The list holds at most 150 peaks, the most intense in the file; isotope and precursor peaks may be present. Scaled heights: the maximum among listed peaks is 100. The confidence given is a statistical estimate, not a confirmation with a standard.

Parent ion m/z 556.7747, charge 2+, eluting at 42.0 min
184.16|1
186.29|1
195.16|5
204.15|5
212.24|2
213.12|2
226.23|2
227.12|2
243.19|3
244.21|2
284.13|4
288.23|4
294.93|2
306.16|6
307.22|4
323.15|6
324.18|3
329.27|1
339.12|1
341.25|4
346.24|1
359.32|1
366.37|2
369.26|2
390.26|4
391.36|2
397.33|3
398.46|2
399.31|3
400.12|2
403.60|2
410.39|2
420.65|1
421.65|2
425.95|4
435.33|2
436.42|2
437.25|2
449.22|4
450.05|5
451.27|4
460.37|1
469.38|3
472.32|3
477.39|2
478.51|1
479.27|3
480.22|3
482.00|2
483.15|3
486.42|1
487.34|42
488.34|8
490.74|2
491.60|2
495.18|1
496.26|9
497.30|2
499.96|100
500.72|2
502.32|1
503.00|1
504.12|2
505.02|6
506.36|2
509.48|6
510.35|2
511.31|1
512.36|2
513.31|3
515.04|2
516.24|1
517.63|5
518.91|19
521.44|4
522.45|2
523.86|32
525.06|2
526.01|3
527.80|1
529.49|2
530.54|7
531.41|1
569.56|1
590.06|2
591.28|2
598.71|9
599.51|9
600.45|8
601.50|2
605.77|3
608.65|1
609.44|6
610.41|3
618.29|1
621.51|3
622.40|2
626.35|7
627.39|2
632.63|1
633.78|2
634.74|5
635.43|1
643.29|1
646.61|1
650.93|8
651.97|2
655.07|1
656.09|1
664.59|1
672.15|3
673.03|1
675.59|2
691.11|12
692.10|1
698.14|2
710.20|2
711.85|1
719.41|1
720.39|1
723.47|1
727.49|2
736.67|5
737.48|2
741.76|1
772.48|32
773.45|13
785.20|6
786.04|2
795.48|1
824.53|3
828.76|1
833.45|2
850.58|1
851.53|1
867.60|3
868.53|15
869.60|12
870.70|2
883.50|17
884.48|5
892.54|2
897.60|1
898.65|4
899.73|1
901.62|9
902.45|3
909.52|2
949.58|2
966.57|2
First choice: NPED(cam)LPWGK - 0.90
Formula: C50H73N13O16
From protein: Glyceraldehyde-3-phosphate dehydrogenase (gapC, Q43311)
Location: 94-102
Neutral mass: 1111.535 Da
Stretches of unproven order: none
Matched peaks:
| m/z | ion |
|---|---|
| 195.16 | b2-NH3 |
| 204.15 | y2 |
| 212.24 | b2 |
| 323.15 | b3-H2O |
| 341.25 | b3 |
| 390.26 | y3 |
| 487.34 | y4 |
| 488.34 | y4 isotope |
| 496.26 | b4-NH3 |
| 497.30 | b4-NH3 isotope |
| 499.96 | y8²⁺ |
| 513.31 | b4 |
| 626.35 | b5 |
| 627.39 | b5 isotope |
| 772.48 | y6 |
| 773.45 | y6 isotope |
| 883.50 | y7-H2O |
| 892.54 | b7-NH3 |
| 901.62 | y7 |
| 902.45 | y7 isotope |
| 909.52 | b7 |
| 966.57 | b8 |

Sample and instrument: The sample was sourced from Euglena gracilis. The sample: strain: Z1; medium: Hutner's medium; material: flagellar fraction. Enzyme: trypsin. Spectra were acquired by CID fragmentation; the instrument was LTQ Orbitrap Velos. Fragment tolerance: 0.5 m/z.